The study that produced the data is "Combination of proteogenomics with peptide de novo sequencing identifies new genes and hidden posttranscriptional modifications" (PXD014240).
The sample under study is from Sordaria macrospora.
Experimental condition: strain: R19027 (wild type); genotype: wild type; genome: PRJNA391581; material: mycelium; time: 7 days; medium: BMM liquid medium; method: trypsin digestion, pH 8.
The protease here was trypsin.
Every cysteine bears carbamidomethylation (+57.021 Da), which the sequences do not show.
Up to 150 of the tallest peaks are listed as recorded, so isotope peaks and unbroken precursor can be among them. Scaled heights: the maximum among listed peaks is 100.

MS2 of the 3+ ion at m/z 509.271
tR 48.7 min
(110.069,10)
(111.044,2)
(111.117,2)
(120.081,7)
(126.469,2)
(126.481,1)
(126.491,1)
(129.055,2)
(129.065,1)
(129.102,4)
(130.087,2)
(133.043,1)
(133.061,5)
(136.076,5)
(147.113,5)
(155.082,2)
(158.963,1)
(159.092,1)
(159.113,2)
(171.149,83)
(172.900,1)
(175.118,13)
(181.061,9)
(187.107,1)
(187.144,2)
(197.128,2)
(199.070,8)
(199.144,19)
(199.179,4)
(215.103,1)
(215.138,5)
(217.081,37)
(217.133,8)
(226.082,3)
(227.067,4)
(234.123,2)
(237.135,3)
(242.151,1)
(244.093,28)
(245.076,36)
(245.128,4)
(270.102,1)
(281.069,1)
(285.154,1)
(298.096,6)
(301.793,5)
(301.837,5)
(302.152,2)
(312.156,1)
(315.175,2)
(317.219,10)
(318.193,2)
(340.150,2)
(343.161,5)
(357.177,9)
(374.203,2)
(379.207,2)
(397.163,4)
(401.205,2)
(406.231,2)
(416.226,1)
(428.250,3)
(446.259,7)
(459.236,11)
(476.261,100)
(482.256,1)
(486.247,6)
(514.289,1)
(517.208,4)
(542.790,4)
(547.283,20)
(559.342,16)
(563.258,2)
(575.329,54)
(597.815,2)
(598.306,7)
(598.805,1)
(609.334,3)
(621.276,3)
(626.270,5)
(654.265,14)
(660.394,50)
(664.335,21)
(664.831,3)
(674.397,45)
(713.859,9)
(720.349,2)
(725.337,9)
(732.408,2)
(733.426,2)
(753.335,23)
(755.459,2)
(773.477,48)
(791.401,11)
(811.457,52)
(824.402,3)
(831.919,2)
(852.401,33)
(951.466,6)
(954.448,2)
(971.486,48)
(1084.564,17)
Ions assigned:
y1	175.118
y3	379.207
y4	476.261
y5	575.329
y6	674.397
y7	811.457
y7 2+	406.231
y8	971.486
y8 2+	486.247
y9	1084.564
y9 2+	542.790
y11 2+	664.335
y12 2+	713.859
b2	199.144
b7	852.401
b8	951.466
y4-NH3	459.236
y10-NH3 2+	598.306
a2	171.149
a7	824.402
internal PG	155.082
internal VD-CO	187.107
internal VP	197.128
internal VD	215.103
internal HV	237.135
internal QL	242.151
internal DQ	244.093
internal CH-CO	270.102
internal CH	298.096
internal PGF	302.152
internal VDQ	343.161
internal DQL	357.177
internal CHV	397.163
internal DQLC	517.208
immonium H	110.069
immonium F	120.081
immonium C(cam)	133.043
y10-NH3 2+ isotope	598.805
y11 2+ isotope	664.831
Match: VVDQLCHVVPGFR
Probability: 99%
Mods: only the fixed ones | Formula: C68H108N20O18S | Explained intensity: 60% | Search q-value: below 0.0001 | Protein: Uncharacterized protein (SMACR_00345, A0A8S8ZCJ5) | Taxon: Sordaria macrospora | Precursor neutral mass: 1524.791 Da